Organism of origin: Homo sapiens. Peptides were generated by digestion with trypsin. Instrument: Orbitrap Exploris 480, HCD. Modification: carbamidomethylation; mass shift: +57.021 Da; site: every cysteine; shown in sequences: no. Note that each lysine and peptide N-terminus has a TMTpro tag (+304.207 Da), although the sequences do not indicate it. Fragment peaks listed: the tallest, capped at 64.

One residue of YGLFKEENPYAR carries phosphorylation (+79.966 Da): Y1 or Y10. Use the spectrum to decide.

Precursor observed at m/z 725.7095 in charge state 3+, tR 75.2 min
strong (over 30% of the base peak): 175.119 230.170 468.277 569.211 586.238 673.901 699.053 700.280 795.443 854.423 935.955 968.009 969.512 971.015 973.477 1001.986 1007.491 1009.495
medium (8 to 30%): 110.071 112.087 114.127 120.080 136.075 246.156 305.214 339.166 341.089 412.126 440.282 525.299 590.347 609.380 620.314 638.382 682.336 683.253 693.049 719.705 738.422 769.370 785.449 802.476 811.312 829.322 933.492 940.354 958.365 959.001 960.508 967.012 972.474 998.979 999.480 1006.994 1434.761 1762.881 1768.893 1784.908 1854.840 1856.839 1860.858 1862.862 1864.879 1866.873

Y10 accounts for y4 at 586.238, y5 at 700.280 and b8^2 at 795.443, which Y1 cannot do. It sits on Y10: YGLFKEENPY[Phospho]AR.

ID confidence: 99%
Ion assignments:
  112.087 Imm-R-NH3
  120.080 Imm-F
  136.075 Imm-Y
  175.119 y1
  246.156 y2
  305.214 intact tag
  341.089 int. PY[Phospho]
  412.126 int. PY[Phospho]A
  440.282 a1
  468.277 b1
  525.299 b2
  569.211 y4-NH3
  586.238 y4
  609.380 b5^2
  638.382 b3
  673.901 b6^2
  683.253 y5-NH3
  693.049 parent-H3PO4^3
  700.280 y5
  719.705 parent-H2O^3
  738.422 b7^2
  769.370 y9^2
  785.449 b4
  795.443 b8^2
  811.312 y6-H2O
  829.322 y6
  854.423 y11^2
  940.354 y7-H2O
  958.365 y7